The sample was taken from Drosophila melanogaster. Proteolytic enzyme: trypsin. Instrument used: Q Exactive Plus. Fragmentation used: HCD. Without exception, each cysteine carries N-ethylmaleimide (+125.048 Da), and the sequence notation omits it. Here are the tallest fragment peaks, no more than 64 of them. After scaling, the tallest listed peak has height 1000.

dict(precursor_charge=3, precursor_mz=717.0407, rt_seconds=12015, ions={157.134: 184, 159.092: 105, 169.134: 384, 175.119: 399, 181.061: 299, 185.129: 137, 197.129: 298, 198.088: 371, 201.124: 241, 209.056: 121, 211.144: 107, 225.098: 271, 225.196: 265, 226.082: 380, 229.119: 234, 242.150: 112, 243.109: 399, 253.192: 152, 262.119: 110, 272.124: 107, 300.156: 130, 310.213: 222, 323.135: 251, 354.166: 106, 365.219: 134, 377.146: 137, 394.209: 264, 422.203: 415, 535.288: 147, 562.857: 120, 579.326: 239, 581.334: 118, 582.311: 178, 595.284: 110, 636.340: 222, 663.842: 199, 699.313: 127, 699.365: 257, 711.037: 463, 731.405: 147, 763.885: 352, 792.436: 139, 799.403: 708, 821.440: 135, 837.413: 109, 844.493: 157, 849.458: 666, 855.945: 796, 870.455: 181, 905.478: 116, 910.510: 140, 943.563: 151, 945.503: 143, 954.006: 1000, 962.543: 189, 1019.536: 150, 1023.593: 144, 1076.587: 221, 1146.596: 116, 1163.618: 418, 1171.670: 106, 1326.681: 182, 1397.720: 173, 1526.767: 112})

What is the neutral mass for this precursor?
2148.100 Da. Working: subtract the proton mass 1.00728 from the m/z, then multiply by 3.

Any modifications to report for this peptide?
The answer is no.

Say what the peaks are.
175.119 is y1 +R, 579.326 is y4 +FKE, 792.436 is y6 +NV, 849.458 is y7 +G, 962.543 is y8 +L, 1076.587 is y9 +N, 1163.618 is y10 +S, 582.311 is y10^2, 1326.681 is y11 +Y, 663.842 is y11^2, 1397.720 is y12 +A, 699.365 is y12^2, 1526.767 is y13 +E, 763.885 is y13^2, 799.403 is y14^2 +A, 855.945 is y15^2 +L, 905.478 is y16^2 +V, 954.006 is y17^2 +P, 636.340 is y17^3, 243.109 is b2 +QN, 1146.596 is y10-NH3, 225.098 is b2-H2O, 226.082 is b2-NH3, 323.135 is b3-NH3, 422.203 is b4-NH3, 535.288 is b5-NH3, 711.037 is precursor-H2O^3, 157.134 is internal LA-CO, 169.134 is internal PV-CO, 185.129 is internal LA, 197.129 is internal PV, 272.124 is internal AEA, 310.213 is internal PVL, 581.334 is internal PVLAEA

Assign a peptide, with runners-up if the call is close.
{"QNPVLAEAYSNLGNVFKER": 0.99}